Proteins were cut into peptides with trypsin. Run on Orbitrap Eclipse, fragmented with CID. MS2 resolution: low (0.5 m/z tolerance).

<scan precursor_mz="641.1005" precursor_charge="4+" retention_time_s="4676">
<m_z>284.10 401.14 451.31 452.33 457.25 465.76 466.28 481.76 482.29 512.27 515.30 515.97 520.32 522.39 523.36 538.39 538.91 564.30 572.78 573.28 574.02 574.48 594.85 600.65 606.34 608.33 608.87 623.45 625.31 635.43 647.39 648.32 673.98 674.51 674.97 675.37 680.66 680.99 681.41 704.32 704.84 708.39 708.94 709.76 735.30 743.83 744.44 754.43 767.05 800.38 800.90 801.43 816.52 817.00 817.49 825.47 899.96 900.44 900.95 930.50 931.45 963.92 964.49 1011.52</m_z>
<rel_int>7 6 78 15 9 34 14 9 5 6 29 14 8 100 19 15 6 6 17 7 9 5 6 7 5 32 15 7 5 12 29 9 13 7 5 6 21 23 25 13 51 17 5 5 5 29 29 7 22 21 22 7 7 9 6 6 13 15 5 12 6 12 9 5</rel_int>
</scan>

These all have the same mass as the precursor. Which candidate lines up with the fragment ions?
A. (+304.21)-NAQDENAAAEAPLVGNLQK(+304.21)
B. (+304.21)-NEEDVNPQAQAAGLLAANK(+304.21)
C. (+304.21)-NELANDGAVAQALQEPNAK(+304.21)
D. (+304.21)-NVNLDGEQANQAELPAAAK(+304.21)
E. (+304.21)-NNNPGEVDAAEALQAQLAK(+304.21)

E - (+304.21)-NNNPGEVDAAEALQAQLAK(+304.21). The b and y ions that match come to 3 for A, 1 for B, 3 for C, 2 for D and 14 for E.

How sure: 0.99
Interpreted peaks: 451.31 (y1), 452.33 (y1 M+1), 465.76 (b6++), 515.30 (b2-H2O or b7++), 522.39 (y2), 523.36 (y2 M+1), 538.39 (y7++), 608.33 (b9++), 635.43 (y3), 647.39 (b3), 648.32 (b3 M+1), 673.98 (y10++), 708.39 (b11++), 743.83 (b12++), 744.44 (b4), 767.05 (y12++), 800.90 (b13++), 899.96 (b15++), 930.50 (b6), 931.45 (b6 M+1), 963.92 (b16++)